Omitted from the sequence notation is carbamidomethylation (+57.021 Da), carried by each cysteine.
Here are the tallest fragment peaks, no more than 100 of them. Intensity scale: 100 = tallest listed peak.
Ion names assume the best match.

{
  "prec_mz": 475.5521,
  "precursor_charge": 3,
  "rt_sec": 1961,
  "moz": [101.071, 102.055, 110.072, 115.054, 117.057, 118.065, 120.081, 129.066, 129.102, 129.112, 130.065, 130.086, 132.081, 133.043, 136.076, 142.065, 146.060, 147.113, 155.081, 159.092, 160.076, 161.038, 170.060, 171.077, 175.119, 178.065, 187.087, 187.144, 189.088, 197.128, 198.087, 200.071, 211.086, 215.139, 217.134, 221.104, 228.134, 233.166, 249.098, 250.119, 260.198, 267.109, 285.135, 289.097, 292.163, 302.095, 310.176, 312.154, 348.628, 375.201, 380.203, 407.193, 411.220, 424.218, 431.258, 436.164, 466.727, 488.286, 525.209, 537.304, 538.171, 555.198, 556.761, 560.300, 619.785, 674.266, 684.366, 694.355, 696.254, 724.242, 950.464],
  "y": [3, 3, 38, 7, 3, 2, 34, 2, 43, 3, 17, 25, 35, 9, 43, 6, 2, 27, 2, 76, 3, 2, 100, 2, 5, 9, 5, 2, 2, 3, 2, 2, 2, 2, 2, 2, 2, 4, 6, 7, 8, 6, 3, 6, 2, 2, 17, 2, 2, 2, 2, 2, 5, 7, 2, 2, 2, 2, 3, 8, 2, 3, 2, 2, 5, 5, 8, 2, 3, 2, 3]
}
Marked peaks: 147.113 y1 +K | 310.176 y2 +Y | 424.218 y3 +N | 537.304 y4 +L | 684.366 y5 +F | 411.220 y6^2+ +H | 950.464 y7 +E | 619.785 y9^2+ +CQ | 129.102 y1-H2O | 130.086 y1-NH3 | 292.163 y2-H2O | 407.193 y3-NH3 | 724.242 b5-NH3 | 436.164 b6-NH3^2+ | 228.134 int(LN) | 249.098 int(EH-H2O) | 267.109 int(EH) | 285.135 int(HF) | 289.097 int(CQ) | 375.201 int(FLN) | 555.198 int(CQEH) | 101.071 Q immonium | 102.055 E immonium | 110.072 H immonium | 120.081 F immonium | 133.043 C(cam) immonium | 136.076 Y immonium | 159.092 W immonium
Rank 1: WCQEHFLNYK
Conf.: confident
Modified residues: only the fixed ones
Mass error: +0.1 ppm
Share of listed intensity explained: 58%
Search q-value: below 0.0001
Protein match: Probable ATP-dependent RNA helicase DHX35 (DHX35, Q9H5Z1)
Protein positions: 564-573
Organism: Homo sapiens
Order taken from the database: C2-Q3

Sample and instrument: The sample under study is from Homo sapiens. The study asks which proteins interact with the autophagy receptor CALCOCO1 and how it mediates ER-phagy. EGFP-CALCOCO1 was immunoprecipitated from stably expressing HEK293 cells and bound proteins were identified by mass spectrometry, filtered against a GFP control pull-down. The sample: strain: Flp-In T-REx HEK293; material: cell lysate; genotype: stable expression of EGFP-CALCOCO1; treatment: bait: EGFP-CALCOCO1; extract: GFP immunoprecipitate. enzyme=trypsin. The spectra come from Q Exactive, and fragmentation was by HCD.